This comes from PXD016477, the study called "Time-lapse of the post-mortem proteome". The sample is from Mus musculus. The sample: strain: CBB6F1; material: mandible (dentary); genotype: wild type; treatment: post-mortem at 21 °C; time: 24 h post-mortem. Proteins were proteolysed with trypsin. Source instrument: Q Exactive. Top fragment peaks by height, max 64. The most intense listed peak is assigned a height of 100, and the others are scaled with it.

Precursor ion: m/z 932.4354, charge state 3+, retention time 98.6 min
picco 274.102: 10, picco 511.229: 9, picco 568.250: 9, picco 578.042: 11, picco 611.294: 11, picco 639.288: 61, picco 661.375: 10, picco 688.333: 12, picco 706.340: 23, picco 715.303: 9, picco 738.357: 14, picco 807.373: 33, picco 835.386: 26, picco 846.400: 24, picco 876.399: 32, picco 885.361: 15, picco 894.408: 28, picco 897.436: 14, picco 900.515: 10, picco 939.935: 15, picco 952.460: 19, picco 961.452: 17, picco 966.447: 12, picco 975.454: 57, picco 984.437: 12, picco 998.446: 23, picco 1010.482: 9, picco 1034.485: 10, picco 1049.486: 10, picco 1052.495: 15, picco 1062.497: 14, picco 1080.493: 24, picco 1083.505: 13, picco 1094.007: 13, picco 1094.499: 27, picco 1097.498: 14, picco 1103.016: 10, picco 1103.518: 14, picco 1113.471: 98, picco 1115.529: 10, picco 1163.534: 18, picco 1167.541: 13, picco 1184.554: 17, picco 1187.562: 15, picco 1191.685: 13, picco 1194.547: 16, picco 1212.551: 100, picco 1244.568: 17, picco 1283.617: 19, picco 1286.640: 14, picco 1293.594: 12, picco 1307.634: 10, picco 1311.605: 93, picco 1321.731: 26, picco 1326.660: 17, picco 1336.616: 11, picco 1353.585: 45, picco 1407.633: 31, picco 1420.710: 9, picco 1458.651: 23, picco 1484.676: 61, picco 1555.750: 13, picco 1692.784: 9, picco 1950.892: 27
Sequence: VEADKYEYDVVPFHEGAPASWTGDL
Confidence: 90%
Calculated monoisotopic mass: 2794.2762 Da; Mass error: +2.9 ppm; Share of listed intensity explained: 55%; Cleavages seen: 11 of 24; Specificity: one end was not made by the enzyme; Order not fixed by the main ion series: V1-Y6, P12-F13, E15-G16, P18-S20, W21-L25
Labelled peaks:
internal-TGD: 274.102
internal-PFHE: 511.229
internal-PFHEG: 568.250
internal-PFHEGA: 639.288
b6-18: 688.333
b6: 706.340
b7: 835.386
y8: 846.400
b16(2+): 939.935
b17-18(2+): 966.447
b17(2+): 975.454
b8: 998.446
b20-18(2+): 1094.007
b20-17(2+): 1094.499
b20(2+): 1103.016
y11: 1103.518
b9: 1113.471
a10: 1184.554
b10-18: 1194.547
b10: 1212.551
a11: 1283.617
b11-18: 1293.594
b11: 1311.605
y14: 1484.676
b13: 1555.750
b14: 1692.784